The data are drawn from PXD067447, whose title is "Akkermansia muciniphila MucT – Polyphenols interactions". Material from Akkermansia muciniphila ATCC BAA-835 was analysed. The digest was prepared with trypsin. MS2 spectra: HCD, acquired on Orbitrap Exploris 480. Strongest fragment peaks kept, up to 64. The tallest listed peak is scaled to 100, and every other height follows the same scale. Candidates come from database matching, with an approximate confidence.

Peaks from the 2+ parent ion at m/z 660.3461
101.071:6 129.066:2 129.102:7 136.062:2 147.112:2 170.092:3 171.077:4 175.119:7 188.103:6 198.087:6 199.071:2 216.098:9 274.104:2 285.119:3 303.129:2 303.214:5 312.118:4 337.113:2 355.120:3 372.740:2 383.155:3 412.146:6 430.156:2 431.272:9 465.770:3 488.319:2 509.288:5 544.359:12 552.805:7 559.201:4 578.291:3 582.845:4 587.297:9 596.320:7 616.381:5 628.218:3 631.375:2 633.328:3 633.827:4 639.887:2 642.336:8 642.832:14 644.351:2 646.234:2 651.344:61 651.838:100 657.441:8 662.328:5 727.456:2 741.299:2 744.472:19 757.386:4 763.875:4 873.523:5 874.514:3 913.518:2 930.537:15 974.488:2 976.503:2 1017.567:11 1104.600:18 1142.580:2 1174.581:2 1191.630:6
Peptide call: QSSSGESLLQRK
Assignment confidence: 0.90
Theoretical neutral mass: 1318.6841 Da
Precursor mass error: -4.9 ppm
Intensity explained: 76%
Bonds covered: 11 of 11
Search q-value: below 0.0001
Source protein: General substrate transporter (Amuc_0419, B2UNE5)
Location: 268-279
Precursor neutral mass: 1318.678 Da
Order taken from the database: none
Peak identities: 101.071 = a1 | 129.102 = y1-H2O | 147.112 = y1 | 188.103 = a2 | 198.087 = b2-H2O | 199.071 = b2-NH3 | 216.098 = b2 | 274.104 = internal SGE | 285.119 = b3-H2O | 303.129 = b3 | 303.214 = y2 | 372.740 = y6 2+ | 430.156 = b5-NH3 | 431.272 = y3 | 465.770 = y8 2+ | 509.288 = y9 2+ | 544.359 = y4 | 552.805 = y10 2+ | 559.201 = b6-NH3 | 578.291 = b11-H2O 2+ | 587.297 = b11 2+ | 596.320 = y11 2+ | 646.234 = b7-NH3 | 651.344 = precursor-H2O 2+ | 651.838 = precursor-NH3 2+ | 657.441 = y5 | 744.472 = y6 | 873.523 = y7 | 913.518 = y8-NH3 | 930.537 = y8 | 1017.567 = y9 | 1104.600 = y10 | 1191.630 = y11